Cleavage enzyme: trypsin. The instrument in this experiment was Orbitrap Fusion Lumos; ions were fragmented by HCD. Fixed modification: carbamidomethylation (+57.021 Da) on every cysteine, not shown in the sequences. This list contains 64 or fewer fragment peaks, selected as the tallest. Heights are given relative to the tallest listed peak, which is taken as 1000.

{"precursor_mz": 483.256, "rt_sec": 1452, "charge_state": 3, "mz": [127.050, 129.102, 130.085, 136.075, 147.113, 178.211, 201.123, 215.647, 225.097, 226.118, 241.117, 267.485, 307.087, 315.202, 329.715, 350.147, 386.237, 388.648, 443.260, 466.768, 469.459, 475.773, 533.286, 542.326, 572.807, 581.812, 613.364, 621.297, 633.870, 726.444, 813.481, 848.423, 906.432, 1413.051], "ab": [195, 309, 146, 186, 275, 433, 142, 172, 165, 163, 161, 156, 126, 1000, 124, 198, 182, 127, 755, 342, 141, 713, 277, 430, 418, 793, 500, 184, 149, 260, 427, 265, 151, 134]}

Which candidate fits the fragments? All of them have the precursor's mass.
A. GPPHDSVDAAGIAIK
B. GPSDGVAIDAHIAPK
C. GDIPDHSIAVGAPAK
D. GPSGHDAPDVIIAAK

Final answer: C, GDIPDHSIAVGAPAK. The matched b and y ions number 1 for A, 2 for B, 12 for C and 1 for D.

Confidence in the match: high, 99%
Annotated peaks: 147.113 y1 | 315.202 y3 | 386.237 y4 | 443.260 y5 | 542.326 y6 | 613.364 y7 | 726.444 y8 | 813.481 y9 | 475.773 y10++ | 533.286 y11++ | 581.812 y12++ | 906.432 b9 | 129.102 y1-H2O | 130.085 y1-NH3 | 201.123 y2-NH3 | 466.768 y10-H2O++ | 572.807 y12-H2O++ | 225.097 int. HS | 226.118 int. GAP | 350.147 int. PDH | 621.297 int. PDHSIA